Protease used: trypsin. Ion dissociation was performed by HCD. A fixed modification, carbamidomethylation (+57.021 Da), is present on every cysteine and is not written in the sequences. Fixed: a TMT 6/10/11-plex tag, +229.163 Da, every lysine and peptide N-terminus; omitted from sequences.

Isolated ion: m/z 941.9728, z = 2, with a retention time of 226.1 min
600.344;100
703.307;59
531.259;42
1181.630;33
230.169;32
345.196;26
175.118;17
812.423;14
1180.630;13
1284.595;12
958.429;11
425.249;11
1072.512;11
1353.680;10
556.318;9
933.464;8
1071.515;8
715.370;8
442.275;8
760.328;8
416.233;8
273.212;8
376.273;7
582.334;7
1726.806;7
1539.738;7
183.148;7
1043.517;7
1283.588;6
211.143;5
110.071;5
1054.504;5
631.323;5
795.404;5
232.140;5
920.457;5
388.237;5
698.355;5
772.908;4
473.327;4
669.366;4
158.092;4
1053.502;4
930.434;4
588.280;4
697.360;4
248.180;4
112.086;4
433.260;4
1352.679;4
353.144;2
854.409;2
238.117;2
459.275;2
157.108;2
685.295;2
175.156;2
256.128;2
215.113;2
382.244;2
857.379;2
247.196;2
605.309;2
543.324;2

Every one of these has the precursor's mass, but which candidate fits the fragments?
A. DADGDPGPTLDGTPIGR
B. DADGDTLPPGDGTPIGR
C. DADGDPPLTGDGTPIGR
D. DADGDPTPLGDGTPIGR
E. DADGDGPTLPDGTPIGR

Final answer: E, DADGDGPTLPDGTPIGR.

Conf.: 99%
Explained peaks: 600.344 y6 | 703.307 b5 | 531.259 b3 | 230.169 intact tag | 345.196 b1 | 175.118 y1 | 812.423 y8 | 1180.630 y12 | 958.429 b8 | 425.249 y4-NH3 | 1071.515 b9 | 715.370 y7 | 442.275 y4 | 760.328 b6 | 416.233 b2 | 582.334 y6-H2O | 183.148 int. LP-CO | 1043.517 a9 | 1283.588 b11 | 211.143 int. LP | 1054.504 b9-H2O M+1 | 795.404 y8-NH3 | 232.140 y2 | 388.237 a2 | 158.092 y1-NH3 | 1053.502 b9-H2O | 930.434 a8 | 588.280 b4 | 697.360 y7-H2O | 112.086 immonium R-NH3 | 1352.679 y14 | 238.117 int. GPT-H2O | 157.108 y1-H2O | 685.295 b5-H2O | 256.128 int. GPT | 215.113 y2-NH3 | 857.379 b7 | 543.324 y5